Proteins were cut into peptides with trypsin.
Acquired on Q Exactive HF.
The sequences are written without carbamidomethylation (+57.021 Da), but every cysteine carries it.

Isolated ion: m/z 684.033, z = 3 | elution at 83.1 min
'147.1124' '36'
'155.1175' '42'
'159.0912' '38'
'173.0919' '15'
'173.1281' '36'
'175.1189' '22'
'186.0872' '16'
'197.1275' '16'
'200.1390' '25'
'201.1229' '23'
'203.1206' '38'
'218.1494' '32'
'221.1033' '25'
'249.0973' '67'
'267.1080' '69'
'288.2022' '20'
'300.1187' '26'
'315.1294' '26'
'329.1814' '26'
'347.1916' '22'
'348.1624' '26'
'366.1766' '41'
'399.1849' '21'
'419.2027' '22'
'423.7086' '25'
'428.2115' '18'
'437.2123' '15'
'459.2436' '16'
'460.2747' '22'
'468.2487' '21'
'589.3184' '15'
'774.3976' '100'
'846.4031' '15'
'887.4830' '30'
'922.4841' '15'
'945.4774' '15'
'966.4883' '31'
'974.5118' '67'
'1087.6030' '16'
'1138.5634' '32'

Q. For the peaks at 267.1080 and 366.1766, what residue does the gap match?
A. Gap: 99.0686 | Match: valine (V) | Residue mass: 99.0684

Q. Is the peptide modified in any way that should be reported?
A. Negative.

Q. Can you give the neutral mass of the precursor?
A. Neutral mass: 2049.077 Da; formula: (m/z − 1.00728) × 3.

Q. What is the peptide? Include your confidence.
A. EHVAKPSDVLSIGQEIEAK
Estimated probability: 0.99

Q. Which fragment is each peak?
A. y1 (147.1124), y2 (218.1494), y3 (347.1916), y4 (460.2747), y5 (589.3184), y7 (774.3976), y8 (887.4830), y9 (974.5118), y10 (1087.6030), b2 (267.1080), b3 (366.1766), b4 (437.2123), y2-H2O (200.1390), y2-NH3 (201.1229), y3-H2O (329.1814), b2-H2O (249.0973), b3-H2O (348.1624), b4-H2O (419.2027), b8-H2O (846.4031), b8-H2O++ (423.7086), b9-H2O (945.4774), int(GQ) (186.0872), int(PSD) (300.1187), int(GQE) (315.1294), int(PSDV) (399.1849), int(KPSD) (428.2115)